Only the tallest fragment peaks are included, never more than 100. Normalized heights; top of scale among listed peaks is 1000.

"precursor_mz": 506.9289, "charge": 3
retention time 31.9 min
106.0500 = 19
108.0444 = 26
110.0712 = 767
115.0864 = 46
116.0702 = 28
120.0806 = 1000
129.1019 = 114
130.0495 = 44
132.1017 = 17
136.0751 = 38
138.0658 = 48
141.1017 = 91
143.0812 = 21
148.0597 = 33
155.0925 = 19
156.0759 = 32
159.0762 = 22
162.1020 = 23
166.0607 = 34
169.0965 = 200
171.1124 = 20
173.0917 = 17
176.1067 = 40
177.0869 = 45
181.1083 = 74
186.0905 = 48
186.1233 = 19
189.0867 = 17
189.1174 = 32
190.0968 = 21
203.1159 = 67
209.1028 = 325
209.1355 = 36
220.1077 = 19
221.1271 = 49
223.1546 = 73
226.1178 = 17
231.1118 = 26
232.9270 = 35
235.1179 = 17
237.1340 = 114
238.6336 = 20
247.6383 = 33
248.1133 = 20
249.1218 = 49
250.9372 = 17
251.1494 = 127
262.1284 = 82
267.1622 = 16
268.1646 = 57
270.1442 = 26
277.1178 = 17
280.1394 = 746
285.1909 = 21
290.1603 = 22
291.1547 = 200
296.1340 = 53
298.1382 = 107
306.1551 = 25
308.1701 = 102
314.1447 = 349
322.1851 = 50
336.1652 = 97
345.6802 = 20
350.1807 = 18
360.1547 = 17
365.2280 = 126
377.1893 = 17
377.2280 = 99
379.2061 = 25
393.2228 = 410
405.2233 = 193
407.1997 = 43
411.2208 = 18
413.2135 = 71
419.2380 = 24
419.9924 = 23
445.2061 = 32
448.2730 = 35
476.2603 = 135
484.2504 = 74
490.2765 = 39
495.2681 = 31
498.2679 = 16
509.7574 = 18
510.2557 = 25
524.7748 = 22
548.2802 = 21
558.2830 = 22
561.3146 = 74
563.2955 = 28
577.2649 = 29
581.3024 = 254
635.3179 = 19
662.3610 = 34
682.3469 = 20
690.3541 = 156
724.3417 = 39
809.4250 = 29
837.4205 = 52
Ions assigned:
106.05	y(1) +S
177.09	y(2) +A
314.14	y(3) +H
413.21	y(4) +V
484.25	y(5) +A
581.30	y(6) +P
291.15	y(6)^2
682.35	y(7) +T
143.08	b(2) +AA
280.14	b(3) +H
393.22	b(4) +L
490.28	b(5) +P
561.31	b(6) +A
690.35	b(7) +E
345.68	b(7)^2
837.42	b(8) +F
159.08	y(2)-H2O
296.13	y(3)-H2O
563.30	y(6)-H2O
262.13	b(3)-H2O
115.09	a(2)
365.23	a(4)
662.36	a(7)
809.43	a(8)
141.10	int PA-CO
169.10	int PA
171.11	int AV
181.11	int AH-CO
209.10	int AH
221.13	int FT-CO
223.15	int HL-CO
231.11	int FT-H2O
237.13	int VH
249.12	int FT
251.15	int HL
268.16	int PAV
270.14	int TPA
277.12	int EF
298.14	int PAE
308.17	int AVH
322.19	int AHL
379.21	int AVHA
405.22	int PAVH
411.22	int LPAE
419.24	int AHLP
445.21	int PAEF
476.26	int PAVHA
110.07	Imm-H
120.08	Imm-F
Peptide: AAHLPAEFTPAVHAS 99%
Modifications: none
Chemical formula: C69H103N19O20
Mass error: +1.4 ppm
Backbone bonds with an ion: 13 of 14
Protein match: Hemoglobin subunit alpha (HBA1, P69905)
Residues: 111-125
Precursor neutral mass: 1517.765 Da

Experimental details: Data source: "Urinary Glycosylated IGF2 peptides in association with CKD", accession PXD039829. The material is from Homo sapiens. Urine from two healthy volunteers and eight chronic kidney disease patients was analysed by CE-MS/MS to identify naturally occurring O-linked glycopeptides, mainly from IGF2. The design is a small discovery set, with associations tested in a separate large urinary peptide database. Conditions of this sample: material: urine; method: CE-MS/MS, Orbitrap Velos, positive mode, HCD. Sample preparation did not include digestion with a protease.